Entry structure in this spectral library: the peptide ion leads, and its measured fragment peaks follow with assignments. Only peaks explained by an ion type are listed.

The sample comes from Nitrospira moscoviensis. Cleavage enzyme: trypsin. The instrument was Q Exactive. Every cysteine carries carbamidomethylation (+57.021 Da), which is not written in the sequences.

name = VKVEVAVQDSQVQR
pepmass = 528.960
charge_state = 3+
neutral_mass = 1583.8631
mz,abundance,label
143.117,15,VA-28 internal
171.112,18,VA internal
175.118,58,y1
201.122,11,VE-28 internal
216.097,12,SQ internal
228.133,23,VQ internal
228.170,16,b2
229.117,24,VE internal
244.092,16,QD internal
286.149,18,y2-17
303.176,34,y2
328.186,12,VEV internal
399.223,19,VEVA internal
402.244,52,y3
421.708,21,y7-18^2
513.274,17,y4-17
600.311,11,y5-17
608.377,12,b6-18
617.334,71,y5
626.384,60,b6
725.447,19,b7
732.359,100,y6
842.414,11,y7-18
843.392,35,y7-17
860.415,54,y7
$$$$
Estimated probability: 98%

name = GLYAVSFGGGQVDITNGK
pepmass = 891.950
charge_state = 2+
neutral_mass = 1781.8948
mz,abundance,label
129.101,27,y1-18
136.075,100,Imm-Y
143.117,13,a2
147.112,18,y1
171.112,22,b2
204.132,15,y2
207.111,16,YA-28 internal
235.107,19,YA internal
258.144,22,AVS internal
318.176,31,y3
334.175,54,b3
405.211,43,b4
419.224,33,y4
532.311,12,y5
647.337,26,y6
988.499,15,y10
1045.521,33,y11
1192.576,14,y12
$$$$
Estimated probability: 99%